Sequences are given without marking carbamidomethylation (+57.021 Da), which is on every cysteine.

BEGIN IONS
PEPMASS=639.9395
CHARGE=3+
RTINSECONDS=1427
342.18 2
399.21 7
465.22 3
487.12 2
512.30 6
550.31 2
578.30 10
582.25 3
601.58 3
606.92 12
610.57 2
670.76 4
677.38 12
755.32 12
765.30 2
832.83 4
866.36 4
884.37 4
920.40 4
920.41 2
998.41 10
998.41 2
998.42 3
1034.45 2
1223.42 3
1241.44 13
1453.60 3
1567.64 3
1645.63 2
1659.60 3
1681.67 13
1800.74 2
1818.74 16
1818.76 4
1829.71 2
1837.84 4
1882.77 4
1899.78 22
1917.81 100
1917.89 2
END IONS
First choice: VHNNIVY[+79.9663]NEY[+79.9663]ISHR
Posterior probability: 99%
Theoretical neutral mass: 1916.7972 Da
Precursor error: -0.3 ppm
Cleavages seen: 11 of 13
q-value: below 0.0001
Protein's organism: Homo sapiens
Residues whose order the peaks leave open: S12-R14
Ions assigned: 399.21 -> y3 | 465.22 -> b4 | 487.12 -> internal-Y[+79.9663]NE | 512.30 -> y4 | 550.31 -> a5 | 578.30 -> b5 | 582.25 -> b9²⁺ | 606.92 -> y13³⁺ | 670.76 -> y9²⁺ | 677.38 -> b6 | 755.32 -> y5 | 832.83 -> y12-NH3²⁺ | 866.36 -> y6-H2O | 884.37 -> y6 | 920.40 -> b7 | 998.41 -> y7 | 1034.45 -> b8 | 1223.42 -> y8-H2O | 1241.44 -> y8 | 1453.60 -> y10 | 1567.64 -> y11 | 1681.67 -> y12 | 1800.74 -> y13-H2O | 1818.74 -> y13 | 1917.81 -> precursor

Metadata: Sample: Homo sapiens. Experimental condition: strain: HEK293T; material: cell lysate; extract: TiO2 phosphopeptide enrichment. Proteolysis: trypsin.